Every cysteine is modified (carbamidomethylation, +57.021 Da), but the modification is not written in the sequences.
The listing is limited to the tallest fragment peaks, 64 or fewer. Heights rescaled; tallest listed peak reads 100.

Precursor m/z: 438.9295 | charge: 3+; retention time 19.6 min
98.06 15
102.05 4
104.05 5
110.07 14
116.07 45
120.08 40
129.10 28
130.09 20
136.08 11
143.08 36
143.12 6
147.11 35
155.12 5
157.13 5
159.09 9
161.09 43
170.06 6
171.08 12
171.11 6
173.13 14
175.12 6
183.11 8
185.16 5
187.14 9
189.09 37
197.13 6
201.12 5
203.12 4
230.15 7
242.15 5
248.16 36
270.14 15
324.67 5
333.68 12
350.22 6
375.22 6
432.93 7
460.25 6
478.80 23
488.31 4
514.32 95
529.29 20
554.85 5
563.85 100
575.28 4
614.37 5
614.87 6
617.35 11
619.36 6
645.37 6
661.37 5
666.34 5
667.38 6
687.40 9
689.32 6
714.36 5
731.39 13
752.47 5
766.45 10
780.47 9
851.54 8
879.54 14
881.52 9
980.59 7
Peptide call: STVALRPQTITK
Probability correct: 0.99
Modified residues: none
Formula: C57H103N17O18
Intensity explained: 60%
Backbone bonds with an ion: 7 of 11
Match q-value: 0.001
Source protein: Farnesyl pyrophosphate synthase (FPPS, A0A386JVA3)
Location: 56-67
Protein's organism: Nezara viridula
Order not shown by the fragments: L5-R6, P7-I10
Ion assignments:
98.06 15 unassigned
102.05 4 unassigned
104.05 5 unassigned
110.07 14 unassigned
116.07 45 y2-NH3^2+
120.08 40 unassigned
129.10 28 y1-H2O
130.09 20 y1-NH3
136.08 11 unassigned
143.08 36 unassigned
143.12 6 internal VA-CO
147.11 35 y1
155.12 5 unassigned
157.13 5 unassigned
159.09 9 unassigned
161.09 43 a2
170.06 6 unassigned
171.08 12 b2-H2O
171.11 6 internal VA
173.13 14 internal TV-CO
175.12 6 unassigned
183.11 8 internal TV-H2O
185.16 5 unassigned
187.14 9 unassigned
189.09 37 b2
197.13 6 unassigned
201.12 5 internal TV
203.12 4 unassigned
230.15 7 y2-H2O
242.15 5 unassigned
248.16 36 y2
270.14 15 b3-H2O
324.67 5 unassigned
333.68 12 unassigned
350.22 6 unassigned
375.22 6 unassigned
432.93 7 precursor-H2O^3+
460.25 6 unassigned
478.80 23 y8^2+
488.31 4 unassigned
514.32 95 y9^2+
529.29 20 unassigned
554.85 5 y10-H2O^2+
563.85 100 y10^2+
575.28 4 unassigned
614.37 5 y11^2+
614.87 6 y11^2+ 13C
617.35 11 unassigned
619.36 6 unassigned
645.37 6 unassigned
661.37 5 unassigned
666.34 5 unassigned
667.38 6 unassigned
687.40 9 y6
689.32 6 unassigned
714.36 5 unassigned
731.39 13 unassigned
752.47 5 unassigned
766.45 10 unassigned
780.47 9 unassigned
851.54 8 unassigned
879.54 14 unassigned
881.52 9 unassigned
980.59 7 unassigned

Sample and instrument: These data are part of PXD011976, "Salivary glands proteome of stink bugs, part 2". Derived from Nezara viridula. Conditions of this sample: material: salivary glands; sex and stage: mature female; extract: soluble protein extract, trypsin digest. The enzyme used for digestion was trypsin. The experiment used Q Exactive Plus as its mass spectrometer.